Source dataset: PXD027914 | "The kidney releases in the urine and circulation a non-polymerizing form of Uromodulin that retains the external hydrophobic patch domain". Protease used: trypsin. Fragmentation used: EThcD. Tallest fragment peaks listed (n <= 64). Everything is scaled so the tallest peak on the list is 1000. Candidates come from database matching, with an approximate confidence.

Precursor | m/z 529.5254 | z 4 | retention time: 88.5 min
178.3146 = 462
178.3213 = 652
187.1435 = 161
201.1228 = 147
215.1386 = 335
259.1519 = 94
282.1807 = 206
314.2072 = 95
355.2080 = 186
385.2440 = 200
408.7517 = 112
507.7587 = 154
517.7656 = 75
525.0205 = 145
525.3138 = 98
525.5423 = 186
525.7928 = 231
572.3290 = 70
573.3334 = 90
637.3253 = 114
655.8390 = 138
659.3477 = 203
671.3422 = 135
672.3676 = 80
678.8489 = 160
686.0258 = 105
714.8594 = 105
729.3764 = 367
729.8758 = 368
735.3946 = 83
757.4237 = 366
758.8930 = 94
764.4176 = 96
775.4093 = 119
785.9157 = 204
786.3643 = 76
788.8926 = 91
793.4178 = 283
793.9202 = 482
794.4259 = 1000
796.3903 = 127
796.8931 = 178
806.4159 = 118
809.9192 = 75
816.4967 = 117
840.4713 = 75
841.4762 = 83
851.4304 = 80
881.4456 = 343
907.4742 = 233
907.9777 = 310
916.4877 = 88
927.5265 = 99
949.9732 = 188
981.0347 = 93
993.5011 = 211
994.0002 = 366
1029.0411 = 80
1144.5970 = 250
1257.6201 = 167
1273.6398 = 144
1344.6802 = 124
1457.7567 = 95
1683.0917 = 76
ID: ISHLGYSYITGTFKDLDGK - 75% or ISHLGYSYITGTFKDIDGK - 25%
I/L variants: identical fragment masses.
Identified fragments under the best match: 793.9202 [c14++ isotope], 729.8758 [c13++ isotope], 729.3764 [c13++], 994.0002 [c18++ isotope], 881.4456 [z16++], 793.4178 [c14++], 993.5011 [c18++], 659.3477 [z6], 949.9732 [z17++], 355.2080 [c3], 796.8931 [z14++ isotope], 201.1228 [b2], 525.0205 [prec-H2O++++], 655.8390 [c12++], 796.3903 [z14++], 775.4093 [c7], 806.4159 [z7], 714.8594 [z13++], 525.3138 [c5], 517.7656 [b9++]